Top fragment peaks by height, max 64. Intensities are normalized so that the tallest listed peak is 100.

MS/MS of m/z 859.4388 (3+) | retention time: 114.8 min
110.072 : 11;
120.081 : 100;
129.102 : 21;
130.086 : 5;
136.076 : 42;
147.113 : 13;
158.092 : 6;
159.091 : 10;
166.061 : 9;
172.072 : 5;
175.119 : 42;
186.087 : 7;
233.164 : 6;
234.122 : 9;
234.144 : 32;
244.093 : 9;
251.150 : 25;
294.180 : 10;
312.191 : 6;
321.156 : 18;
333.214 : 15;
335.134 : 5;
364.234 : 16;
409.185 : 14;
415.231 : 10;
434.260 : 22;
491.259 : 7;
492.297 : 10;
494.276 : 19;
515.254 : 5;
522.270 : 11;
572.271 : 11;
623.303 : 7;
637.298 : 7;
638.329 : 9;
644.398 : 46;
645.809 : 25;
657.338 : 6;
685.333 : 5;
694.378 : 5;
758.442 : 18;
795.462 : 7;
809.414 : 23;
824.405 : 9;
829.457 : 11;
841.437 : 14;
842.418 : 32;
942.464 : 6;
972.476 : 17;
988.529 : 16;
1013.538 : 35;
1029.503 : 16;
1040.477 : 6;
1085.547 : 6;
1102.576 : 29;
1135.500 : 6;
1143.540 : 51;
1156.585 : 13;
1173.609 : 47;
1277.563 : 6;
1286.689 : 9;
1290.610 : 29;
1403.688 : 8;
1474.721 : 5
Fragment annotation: immonium H at 110.072; immonium F at 120.081; y1-H2O+ at 129.102; y1-NH3+ at 130.086; immonium Y at 136.076; y1+ at 147.113; int AN-CO at 158.092; int GN at 172.072; int AN at 186.087; y2+ at 234.144; int NE at 244.093; b2+ at 251.150; int PLT-H2O at 294.180; int PLT at 312.191; y3+ at 333.214; int YGN at 335.134; b3+ at 364.234; y4+ at 434.260; b4+ at 492.297; b9++ at 515.254; b10++ at 572.271; b11-NH3++ at 637.298; y6+ at 644.398; b11++ at 645.809; y7+ at 758.442; b7+ at 809.414; b8+ at 972.476; y9+ at 988.529; b9+ at 1029.503; y10-NH3+ at 1085.547; y10+ at 1102.576; b10+ at 1143.540; y11-NH3+ at 1156.585; y11+ at 1173.609; y12+ at 1286.689; b11+ at 1290.610; b12+ at 1403.688; b13+ at 1474.721
Match: IHLQTTDYGNFLANETNPLTVSK
Match probability: 99%
PTMs: none; Chemical formula: C114H178N30O38; Error: +1.1 ppm; Share of listed intensity explained: 70%; Cleavages seen: 17 of 22; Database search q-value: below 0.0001; Protein match: V-type proton ATPase subunit d 2 (Atp6v0d2, Q80SY3); Taxon: Mus musculus; Precursor neutral mass: 2575.295 Da; Order not fixed by the main ion series: I1-H2, T5-D7, E15-T16, P18-L19

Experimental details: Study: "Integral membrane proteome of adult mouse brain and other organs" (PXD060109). The sample material stems from Mus musculus. Experimental condition: genotype: wild type; material: kidney; extract: integral membrane fraction (carbonate-extracted); time: adult. Enzyme used for proteolysis: trypsin.